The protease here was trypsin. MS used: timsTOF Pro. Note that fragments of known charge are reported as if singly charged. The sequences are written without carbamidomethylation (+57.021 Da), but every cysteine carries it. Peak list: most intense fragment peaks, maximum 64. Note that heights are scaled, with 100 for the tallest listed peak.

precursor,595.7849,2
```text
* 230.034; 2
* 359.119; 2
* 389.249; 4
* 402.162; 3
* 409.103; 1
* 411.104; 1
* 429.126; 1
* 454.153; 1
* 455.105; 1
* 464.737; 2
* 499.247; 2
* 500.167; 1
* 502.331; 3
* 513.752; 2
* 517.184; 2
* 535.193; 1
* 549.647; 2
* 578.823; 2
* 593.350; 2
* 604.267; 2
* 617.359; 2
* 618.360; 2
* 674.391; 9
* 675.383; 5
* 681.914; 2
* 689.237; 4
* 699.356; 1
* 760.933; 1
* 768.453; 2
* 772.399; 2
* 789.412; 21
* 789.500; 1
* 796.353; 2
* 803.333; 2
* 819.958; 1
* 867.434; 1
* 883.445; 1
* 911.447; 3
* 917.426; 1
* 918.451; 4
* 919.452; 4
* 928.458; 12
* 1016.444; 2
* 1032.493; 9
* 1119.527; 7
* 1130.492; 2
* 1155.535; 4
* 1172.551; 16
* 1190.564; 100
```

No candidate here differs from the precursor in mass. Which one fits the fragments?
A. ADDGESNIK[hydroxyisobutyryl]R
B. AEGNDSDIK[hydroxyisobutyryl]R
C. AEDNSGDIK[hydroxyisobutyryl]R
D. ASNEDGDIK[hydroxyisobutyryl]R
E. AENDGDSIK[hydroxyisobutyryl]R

D; ASNEDGDIK[hydroxyisobutyryl]R. Count the b and y ions that match: 6 for A, 6 for B, 8 for C, 12 for D and 5 for E.

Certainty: 0.90
Identified fragments: {"359.12": "internal-NED", "389.25": "y2", "402.16": "b4", "500.17": "b5-NH3", "502.33": "y3", "517.18": "b5", "617.36": "y4", "674.39": "y5", "689.24": "b7", "789.41": "y6", "918.45": "y7", "919.45": "y7+i", "1016.44": "b9", "1032.49": "y8", "1119.53": "y9", "1190.56": "prec"}